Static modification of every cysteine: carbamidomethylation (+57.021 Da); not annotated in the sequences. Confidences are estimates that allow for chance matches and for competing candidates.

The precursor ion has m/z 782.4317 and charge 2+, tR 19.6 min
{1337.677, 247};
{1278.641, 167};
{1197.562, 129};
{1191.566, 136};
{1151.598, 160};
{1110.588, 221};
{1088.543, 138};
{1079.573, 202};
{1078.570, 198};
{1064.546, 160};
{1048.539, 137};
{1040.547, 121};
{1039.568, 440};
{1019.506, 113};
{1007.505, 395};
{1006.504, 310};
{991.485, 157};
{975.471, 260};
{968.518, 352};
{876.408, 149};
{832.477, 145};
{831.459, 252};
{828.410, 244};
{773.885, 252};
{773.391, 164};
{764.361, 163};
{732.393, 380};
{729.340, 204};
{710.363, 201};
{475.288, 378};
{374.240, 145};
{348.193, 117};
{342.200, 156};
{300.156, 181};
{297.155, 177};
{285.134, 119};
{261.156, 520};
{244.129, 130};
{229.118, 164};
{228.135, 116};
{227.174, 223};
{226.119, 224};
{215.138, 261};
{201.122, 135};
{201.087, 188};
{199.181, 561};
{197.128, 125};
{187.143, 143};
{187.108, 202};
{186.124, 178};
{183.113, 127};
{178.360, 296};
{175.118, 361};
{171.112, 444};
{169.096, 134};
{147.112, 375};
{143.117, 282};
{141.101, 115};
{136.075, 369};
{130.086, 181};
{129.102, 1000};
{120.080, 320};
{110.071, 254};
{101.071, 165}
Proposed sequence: VSGPLAAHVAQTVTGR
Estimated confidence: 95%
Could also be: nothing close
Mods: none
Chemical formula: C67H114N22O21
Calculated monoisotopic mass: 1562.8529 Da
Error: -2.6 ppm
Explained intensity: 22%
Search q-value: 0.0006
From protein: tRNA modification GTPase MnmE (mnmE, Q9KVY5)
Measured neutral mass: 1562.849 Da
Residues the ladder does not order: V1-S2, P4-L5, A10-G15
Identified fragments: y1 175.118, y7 732.393, y8 831.459, y9 968.518, y10 1039.568, y11 1110.588, b2 187.108, b3 244.129, b9 832.477, b2-H2O 169.096, b3-H2O 226.119, Imm-Q 101.071, Imm-H 110.071
Another precursor seems to contribute: VAEGKDEVFITLNK (2+, m/z 781.93): y1 147.112, b2 171.112, y2 261.156, b3 300.156, y3 374.240, y4 475.288, b7 729.340, b8 828.410, b9 975.471, y9 1078.570

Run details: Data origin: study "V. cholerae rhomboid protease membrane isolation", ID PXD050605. The sample was obtained from Vibrio cholerae O1 biovar El Tor str. N16961. Cells lysed by French Press, membranes pelleted by ultracentrifugation, SDS-PAGE gel cut into 10 bands, in-gel trypsin digestion, nanoLC-MS/MS on Orbitrap Fusion Lumos, data-dependent acquisition. Conditions of this sample: strain: N16961; material: membrane fraction; fraction: gel band 10. Digestion was done with trypsin. The spectra were recorded on Orbitrap Fusion Lumos.